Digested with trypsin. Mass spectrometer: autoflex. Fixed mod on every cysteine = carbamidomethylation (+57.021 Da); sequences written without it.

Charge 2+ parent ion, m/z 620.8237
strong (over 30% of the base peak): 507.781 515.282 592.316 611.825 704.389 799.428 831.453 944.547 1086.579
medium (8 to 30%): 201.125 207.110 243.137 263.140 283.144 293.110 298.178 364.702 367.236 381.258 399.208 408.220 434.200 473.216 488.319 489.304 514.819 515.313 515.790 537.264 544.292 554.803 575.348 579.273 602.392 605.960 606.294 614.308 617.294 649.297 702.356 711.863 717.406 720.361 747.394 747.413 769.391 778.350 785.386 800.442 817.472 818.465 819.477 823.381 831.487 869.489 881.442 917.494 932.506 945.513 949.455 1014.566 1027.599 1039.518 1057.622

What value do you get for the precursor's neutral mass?
With 1.00728 as the proton mass, (m/z − 1.00728) × 2 = 1239.633 Da.

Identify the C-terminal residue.
Arginine [R].

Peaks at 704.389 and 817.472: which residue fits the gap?
Peak-to-peak difference 113.083; matches leucine or isoleucine (L/I), residue mass 113.084.

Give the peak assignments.
488.32 y4
575.35 y5 +S
704.39 y6 +E
817.47 y7 +L
932.51 y8 +D
515.28 y9++ +P
1086.58 y10 +G
592.32 y11++ +P
537.26 b6
800.44 y7-NH3
611.83 parent-H2O++

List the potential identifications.
GPGPDLESLISR 99%

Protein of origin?
GDP-D-glucose phosphorylase 1 (GDPGP1, Q6ZNW5), residues 261 to 272.

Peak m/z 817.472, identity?
The peak at m/z 817.472 is assigned to y7, which represents the last 7 residues (LESLISR), charge 1+.

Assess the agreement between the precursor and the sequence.
The expected m/z is 620.8302, making the error -10.5 ppm.